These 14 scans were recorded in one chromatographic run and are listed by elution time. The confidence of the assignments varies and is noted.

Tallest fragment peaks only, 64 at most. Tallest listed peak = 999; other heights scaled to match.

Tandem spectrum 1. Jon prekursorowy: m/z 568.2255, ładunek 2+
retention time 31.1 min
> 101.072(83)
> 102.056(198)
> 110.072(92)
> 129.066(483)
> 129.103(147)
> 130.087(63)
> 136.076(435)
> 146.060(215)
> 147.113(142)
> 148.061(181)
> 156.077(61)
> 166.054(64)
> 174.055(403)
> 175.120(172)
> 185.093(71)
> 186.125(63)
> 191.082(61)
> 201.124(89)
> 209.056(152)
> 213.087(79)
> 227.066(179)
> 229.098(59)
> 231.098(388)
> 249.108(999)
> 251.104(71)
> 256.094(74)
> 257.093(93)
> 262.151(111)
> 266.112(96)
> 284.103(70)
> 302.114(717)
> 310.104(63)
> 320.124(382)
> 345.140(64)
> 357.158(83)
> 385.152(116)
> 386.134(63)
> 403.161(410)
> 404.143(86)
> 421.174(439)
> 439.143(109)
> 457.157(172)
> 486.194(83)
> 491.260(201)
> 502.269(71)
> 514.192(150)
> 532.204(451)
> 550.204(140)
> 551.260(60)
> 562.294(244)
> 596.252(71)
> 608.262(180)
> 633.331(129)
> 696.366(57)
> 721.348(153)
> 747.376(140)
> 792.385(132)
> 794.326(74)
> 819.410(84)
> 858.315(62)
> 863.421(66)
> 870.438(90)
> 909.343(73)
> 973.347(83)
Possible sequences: not identified

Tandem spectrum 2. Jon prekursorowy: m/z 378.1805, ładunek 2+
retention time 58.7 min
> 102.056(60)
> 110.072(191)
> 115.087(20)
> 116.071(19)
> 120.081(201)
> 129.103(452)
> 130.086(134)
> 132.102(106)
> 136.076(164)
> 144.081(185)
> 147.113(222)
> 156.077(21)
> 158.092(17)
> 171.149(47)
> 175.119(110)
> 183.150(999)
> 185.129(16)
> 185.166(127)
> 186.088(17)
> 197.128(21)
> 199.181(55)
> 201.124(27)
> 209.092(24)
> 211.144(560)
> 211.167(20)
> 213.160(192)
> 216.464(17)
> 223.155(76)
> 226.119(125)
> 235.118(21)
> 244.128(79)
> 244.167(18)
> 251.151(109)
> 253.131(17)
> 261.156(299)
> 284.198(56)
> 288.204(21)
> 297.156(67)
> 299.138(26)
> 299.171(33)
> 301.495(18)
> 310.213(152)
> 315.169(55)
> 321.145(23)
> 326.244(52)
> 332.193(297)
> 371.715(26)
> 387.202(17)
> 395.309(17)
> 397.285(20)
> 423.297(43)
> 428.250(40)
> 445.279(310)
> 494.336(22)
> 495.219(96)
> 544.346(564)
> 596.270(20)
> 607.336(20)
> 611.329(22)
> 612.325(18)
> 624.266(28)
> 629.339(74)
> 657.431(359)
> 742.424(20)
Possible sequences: unknown

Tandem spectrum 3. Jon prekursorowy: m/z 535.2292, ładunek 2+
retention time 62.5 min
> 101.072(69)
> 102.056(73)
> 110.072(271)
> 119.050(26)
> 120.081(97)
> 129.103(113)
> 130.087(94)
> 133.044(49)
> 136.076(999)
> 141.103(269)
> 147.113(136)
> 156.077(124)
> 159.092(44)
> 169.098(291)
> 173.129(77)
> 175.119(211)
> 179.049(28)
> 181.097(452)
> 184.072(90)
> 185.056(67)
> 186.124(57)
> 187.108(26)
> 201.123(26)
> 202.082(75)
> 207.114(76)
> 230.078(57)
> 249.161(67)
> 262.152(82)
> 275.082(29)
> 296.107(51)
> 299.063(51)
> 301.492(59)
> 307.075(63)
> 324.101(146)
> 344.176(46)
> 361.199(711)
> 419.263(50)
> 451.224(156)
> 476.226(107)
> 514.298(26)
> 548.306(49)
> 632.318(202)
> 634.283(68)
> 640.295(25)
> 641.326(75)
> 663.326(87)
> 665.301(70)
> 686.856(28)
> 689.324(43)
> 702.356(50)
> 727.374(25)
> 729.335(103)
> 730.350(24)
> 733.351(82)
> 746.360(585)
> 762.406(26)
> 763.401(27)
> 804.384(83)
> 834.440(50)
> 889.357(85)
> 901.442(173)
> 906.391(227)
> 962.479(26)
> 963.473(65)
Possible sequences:
* YC[+57.0215]NGVDWR | 0.95
Modifications: carbamidomethylation on C2
Share of listed intensity explained: 46%
Cleavages seen: 6 of 7
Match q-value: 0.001
Peak identities:
immonium Y: 136.076
y2: 361.199
y6: 746.360
y7: 906.391
y1: 175.119
y5: 632.318
b2: 324.101
y3: 476.226
y6-NH3: 729.335
y7-NH3: 889.357
a2: 296.107
immonium C(cam): 133.044
y2-NH3: 344.176
immonium W: 159.092
internal C[+57.0215]N: 275.082

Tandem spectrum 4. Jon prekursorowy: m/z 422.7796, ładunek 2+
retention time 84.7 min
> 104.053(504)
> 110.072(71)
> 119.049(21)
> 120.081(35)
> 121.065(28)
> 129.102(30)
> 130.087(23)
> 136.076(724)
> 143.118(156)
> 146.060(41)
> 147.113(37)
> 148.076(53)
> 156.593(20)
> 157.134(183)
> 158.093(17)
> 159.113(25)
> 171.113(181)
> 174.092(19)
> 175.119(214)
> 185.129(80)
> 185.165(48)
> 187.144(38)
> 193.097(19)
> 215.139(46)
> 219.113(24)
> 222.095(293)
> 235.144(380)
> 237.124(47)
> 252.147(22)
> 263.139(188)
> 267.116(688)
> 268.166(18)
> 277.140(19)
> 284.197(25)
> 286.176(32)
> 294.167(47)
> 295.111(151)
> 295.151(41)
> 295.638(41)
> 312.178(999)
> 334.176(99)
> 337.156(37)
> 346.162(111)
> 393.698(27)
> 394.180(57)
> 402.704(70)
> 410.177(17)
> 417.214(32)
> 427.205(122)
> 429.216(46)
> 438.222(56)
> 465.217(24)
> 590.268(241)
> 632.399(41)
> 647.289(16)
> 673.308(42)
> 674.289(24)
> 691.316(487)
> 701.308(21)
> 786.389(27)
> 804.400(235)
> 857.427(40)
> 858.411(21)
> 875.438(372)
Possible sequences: no peptide assigned

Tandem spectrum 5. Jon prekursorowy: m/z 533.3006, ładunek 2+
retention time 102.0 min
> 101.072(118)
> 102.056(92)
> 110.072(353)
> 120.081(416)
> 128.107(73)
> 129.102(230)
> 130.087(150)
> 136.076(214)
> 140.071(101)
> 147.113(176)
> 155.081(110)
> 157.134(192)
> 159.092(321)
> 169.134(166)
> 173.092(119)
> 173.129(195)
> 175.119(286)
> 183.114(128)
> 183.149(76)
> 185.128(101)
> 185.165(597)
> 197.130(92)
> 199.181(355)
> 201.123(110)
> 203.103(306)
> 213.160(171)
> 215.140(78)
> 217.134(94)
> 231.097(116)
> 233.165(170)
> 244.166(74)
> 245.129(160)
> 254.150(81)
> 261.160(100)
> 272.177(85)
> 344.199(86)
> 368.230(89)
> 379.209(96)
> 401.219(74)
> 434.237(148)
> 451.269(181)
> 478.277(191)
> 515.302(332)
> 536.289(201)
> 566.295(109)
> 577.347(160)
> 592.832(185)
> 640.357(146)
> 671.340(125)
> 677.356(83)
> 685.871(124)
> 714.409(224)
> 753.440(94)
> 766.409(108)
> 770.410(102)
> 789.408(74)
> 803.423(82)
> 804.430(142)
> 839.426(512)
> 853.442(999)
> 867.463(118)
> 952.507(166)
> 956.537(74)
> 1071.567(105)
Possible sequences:
* IVSSLDLYR | 0.90
Modifications: none
Share of listed intensity explained: 26%
Cleavages seen: 6 of 8
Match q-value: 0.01
Peak identities:
y7: 853.442
a2: 185.165
y1: 175.119
immonium Y: 136.076
y3: 451.269
b2: 213.160
y8: 952.507
y3-NH3: 434.237
y4: 566.295
y6: 766.409

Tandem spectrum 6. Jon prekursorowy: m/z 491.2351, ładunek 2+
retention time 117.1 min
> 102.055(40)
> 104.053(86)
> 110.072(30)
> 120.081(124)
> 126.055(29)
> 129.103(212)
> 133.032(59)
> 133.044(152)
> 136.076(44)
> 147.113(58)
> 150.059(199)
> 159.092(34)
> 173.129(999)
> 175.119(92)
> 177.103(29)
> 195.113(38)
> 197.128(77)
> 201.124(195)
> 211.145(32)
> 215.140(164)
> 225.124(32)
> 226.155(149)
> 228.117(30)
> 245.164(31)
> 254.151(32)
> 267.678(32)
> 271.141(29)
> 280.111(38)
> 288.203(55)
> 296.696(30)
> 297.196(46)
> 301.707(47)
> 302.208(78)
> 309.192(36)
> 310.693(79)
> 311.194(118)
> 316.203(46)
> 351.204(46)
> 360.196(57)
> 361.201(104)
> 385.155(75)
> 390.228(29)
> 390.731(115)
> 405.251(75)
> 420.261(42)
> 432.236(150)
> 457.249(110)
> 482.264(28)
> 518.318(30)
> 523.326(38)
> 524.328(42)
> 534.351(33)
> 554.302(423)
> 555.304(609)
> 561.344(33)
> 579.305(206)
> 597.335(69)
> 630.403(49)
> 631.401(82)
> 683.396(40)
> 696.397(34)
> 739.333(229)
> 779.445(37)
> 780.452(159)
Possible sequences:
* ELC[+57.0215]FAWR | 0.90
Modifications: carbamidomethylation on C3
Share of listed intensity explained: 21%
Cleavages seen: 5 of 6
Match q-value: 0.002
Peak identities:
y5: 739.333
y4: 579.305
a2: 215.140
immonium C(cam): 133.044
y3: 432.236
immonium F: 120.081
y2: 361.201
y1: 175.119
b3-H2O: 385.155
a1: 102.055
immonium W: 159.092
b2-H2O: 225.124

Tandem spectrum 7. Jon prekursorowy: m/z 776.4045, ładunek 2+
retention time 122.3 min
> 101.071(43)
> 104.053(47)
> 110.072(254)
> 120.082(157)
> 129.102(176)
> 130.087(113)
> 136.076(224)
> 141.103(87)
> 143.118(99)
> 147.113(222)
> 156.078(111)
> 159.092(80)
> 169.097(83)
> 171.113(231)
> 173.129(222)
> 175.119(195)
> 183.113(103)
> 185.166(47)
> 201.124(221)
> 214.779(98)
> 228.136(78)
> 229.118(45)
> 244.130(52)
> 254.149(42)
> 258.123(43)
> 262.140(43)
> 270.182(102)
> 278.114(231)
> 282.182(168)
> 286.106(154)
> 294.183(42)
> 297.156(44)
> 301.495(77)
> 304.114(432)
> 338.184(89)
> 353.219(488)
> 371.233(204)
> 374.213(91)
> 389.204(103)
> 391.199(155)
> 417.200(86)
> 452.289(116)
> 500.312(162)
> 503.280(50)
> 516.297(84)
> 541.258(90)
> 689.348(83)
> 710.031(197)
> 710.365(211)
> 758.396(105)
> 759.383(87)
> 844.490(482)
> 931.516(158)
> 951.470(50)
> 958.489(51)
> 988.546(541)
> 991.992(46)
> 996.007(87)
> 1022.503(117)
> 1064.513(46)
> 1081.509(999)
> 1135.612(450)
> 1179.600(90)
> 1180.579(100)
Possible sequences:
* TSDIFGSPVSTSVVR | 0.90
Modifications: none
Share of listed intensity explained: 28%
Cleavages seen: 6 of 14
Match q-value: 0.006
Peak identities:
y10: 988.546
y8: 844.490
y11: 1135.612
b3: 304.114
y1: 175.119
y9: 931.516
immonium F: 120.082
b3-H2O: 286.106
a4: 389.204
b4: 417.200

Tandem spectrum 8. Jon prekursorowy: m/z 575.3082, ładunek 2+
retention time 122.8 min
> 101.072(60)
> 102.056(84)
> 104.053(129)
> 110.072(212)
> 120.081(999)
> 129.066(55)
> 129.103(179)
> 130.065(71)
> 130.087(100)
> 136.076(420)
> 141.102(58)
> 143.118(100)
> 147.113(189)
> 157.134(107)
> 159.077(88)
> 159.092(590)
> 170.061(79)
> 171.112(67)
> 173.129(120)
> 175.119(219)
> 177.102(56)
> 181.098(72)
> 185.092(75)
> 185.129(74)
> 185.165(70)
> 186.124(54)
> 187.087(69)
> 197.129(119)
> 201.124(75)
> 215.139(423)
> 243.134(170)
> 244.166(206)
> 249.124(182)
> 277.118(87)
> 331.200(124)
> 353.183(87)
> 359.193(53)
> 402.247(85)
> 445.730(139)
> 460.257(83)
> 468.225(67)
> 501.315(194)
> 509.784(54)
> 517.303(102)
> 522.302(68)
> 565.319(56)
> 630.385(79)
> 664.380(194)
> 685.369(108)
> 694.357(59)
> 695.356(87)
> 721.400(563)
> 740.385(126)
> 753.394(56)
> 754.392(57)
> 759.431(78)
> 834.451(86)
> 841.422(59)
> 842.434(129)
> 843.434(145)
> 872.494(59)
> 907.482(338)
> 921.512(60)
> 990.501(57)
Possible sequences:
* ELWGYVQVR | 0.90
Modifications: none
Share of listed intensity explained: 39%
Cleavages seen: 6 of 8
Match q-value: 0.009
Peak identities:
immonium W: 159.092
y6: 721.400
a2: 215.139
immonium Y: 136.076
y7: 907.482
y1: 175.119
y4: 501.315
y5: 664.380
b2: 243.134
y7-NH3++: 445.730
y3: 402.247
a1: 102.056
b4-H2O: 468.225
immonium Q: 101.072

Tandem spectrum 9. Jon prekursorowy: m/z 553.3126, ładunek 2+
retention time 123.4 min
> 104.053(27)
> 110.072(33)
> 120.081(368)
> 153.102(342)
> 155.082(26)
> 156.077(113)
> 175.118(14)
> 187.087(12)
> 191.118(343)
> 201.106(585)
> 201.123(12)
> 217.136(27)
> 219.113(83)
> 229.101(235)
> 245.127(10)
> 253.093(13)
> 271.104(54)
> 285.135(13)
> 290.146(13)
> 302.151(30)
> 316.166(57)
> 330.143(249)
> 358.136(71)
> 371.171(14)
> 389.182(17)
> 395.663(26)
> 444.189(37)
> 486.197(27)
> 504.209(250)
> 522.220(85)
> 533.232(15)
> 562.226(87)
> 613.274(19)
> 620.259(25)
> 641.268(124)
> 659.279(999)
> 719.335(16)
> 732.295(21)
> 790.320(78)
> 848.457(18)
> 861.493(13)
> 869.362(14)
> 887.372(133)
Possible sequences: none found

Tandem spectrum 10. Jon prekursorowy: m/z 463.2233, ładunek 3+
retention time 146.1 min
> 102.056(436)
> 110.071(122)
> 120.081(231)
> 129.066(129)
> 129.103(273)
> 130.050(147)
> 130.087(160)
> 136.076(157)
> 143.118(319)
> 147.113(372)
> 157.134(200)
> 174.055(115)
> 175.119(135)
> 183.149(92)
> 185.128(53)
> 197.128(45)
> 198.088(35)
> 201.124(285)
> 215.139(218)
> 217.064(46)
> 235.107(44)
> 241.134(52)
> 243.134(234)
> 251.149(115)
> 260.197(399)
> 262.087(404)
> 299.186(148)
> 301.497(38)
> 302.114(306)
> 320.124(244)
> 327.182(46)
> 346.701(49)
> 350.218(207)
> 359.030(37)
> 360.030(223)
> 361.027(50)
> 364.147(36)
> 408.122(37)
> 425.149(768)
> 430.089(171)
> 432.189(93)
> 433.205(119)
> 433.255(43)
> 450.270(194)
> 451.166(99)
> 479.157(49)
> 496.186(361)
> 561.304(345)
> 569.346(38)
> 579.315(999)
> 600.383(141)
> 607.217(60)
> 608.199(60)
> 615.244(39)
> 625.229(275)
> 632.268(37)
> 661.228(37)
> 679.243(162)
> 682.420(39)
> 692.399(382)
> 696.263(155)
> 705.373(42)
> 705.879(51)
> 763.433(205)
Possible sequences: no confident match

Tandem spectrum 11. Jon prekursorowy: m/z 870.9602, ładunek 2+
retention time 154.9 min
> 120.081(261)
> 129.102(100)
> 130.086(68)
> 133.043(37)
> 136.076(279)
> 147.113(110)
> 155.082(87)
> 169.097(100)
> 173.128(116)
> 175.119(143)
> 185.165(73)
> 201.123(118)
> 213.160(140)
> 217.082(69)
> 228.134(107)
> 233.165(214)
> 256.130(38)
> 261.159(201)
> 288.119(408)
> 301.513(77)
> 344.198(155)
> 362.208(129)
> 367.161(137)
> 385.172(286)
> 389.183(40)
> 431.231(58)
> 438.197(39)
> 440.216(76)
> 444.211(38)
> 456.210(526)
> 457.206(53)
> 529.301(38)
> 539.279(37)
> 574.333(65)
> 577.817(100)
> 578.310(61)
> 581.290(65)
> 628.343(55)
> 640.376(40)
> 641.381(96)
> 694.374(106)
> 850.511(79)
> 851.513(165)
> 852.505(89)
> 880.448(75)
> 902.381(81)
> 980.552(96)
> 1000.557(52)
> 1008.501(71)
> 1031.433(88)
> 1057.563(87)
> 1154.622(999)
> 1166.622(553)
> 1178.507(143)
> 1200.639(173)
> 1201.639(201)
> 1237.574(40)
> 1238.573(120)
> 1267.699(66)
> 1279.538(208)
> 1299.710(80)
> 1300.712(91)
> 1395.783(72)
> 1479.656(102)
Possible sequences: unidentified

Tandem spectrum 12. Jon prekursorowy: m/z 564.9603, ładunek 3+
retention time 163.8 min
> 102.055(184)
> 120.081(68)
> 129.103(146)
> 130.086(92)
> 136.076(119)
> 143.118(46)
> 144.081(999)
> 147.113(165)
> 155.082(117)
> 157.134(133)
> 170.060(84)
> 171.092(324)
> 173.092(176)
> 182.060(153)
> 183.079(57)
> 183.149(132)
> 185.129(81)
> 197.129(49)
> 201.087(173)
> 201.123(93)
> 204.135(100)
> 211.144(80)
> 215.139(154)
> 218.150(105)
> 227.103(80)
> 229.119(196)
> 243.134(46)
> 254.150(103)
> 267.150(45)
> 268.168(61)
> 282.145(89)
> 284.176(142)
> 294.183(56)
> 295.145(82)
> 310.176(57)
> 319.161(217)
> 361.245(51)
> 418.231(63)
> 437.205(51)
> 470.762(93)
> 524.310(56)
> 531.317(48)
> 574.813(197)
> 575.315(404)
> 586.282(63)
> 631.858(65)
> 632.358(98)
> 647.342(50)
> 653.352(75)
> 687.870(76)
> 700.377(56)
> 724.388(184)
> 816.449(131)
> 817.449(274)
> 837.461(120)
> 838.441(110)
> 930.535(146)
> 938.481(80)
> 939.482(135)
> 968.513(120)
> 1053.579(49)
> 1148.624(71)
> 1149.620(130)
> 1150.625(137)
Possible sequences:
* TSGFTFITYGVSWVK | 0.70
Peak identities:
y12++: 724.388
y1: 147.113
y1-H2O: 129.103
y8: 939.482
immonium Y: 136.076
y7: 838.441
y1-NH3: 130.086
immonium F: 120.081

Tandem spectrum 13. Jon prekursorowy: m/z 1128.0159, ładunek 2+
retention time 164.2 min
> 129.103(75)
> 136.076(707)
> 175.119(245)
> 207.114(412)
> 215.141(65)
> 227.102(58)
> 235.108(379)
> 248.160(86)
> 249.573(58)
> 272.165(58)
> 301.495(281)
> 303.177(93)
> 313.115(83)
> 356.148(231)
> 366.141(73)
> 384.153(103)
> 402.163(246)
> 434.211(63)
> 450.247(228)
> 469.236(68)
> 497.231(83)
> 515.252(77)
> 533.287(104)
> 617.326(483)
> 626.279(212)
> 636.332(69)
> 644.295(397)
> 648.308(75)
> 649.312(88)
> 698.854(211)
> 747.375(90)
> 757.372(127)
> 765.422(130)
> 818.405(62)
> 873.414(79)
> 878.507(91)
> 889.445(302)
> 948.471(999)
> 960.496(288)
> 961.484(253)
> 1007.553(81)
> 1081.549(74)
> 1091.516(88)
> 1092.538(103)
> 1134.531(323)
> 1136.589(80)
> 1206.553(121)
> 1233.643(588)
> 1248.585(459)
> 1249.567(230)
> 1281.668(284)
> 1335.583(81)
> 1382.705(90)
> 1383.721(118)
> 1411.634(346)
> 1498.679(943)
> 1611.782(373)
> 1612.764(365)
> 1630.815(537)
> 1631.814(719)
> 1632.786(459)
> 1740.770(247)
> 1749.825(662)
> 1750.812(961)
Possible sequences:
* NGASAQDISYNGEPQSWFQR | 0.90
Modifications: none
Share of listed intensity explained: 32%
Cleavages seen: 10 of 19
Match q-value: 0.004
Peak identities:
y7: 948.471
y12: 1498.679
immonium Y: 136.076
y10: 1248.585
y13: 1611.782
y11: 1411.634
y9: 1134.531
internal SAQD: 402.163
y1: 175.119
y3: 450.247
b5-NH3: 384.153
y2: 303.177
b4-NH3: 313.115
y4: 636.332

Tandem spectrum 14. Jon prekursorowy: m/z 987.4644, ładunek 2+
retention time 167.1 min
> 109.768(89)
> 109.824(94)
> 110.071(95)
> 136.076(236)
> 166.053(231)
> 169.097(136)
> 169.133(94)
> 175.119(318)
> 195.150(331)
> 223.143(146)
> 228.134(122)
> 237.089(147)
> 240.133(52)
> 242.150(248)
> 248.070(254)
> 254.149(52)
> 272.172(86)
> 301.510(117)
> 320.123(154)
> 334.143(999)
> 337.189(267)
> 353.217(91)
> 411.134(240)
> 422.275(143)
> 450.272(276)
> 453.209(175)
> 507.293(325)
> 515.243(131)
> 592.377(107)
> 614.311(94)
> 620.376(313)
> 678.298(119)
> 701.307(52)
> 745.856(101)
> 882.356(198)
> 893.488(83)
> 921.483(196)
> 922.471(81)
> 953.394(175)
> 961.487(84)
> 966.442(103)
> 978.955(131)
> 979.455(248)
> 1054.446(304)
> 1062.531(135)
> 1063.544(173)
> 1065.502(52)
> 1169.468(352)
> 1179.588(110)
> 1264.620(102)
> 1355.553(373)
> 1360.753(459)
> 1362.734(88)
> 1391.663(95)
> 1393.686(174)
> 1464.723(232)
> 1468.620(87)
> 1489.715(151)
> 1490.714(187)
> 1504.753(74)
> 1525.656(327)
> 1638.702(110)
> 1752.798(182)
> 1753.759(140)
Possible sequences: no reliable match

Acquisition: Conditions of this sample: organism: Gallus gallus; fraction: high-pH fraction 7. Enzyme: trypsin. These are HCD spectra acquired on Q Exactive.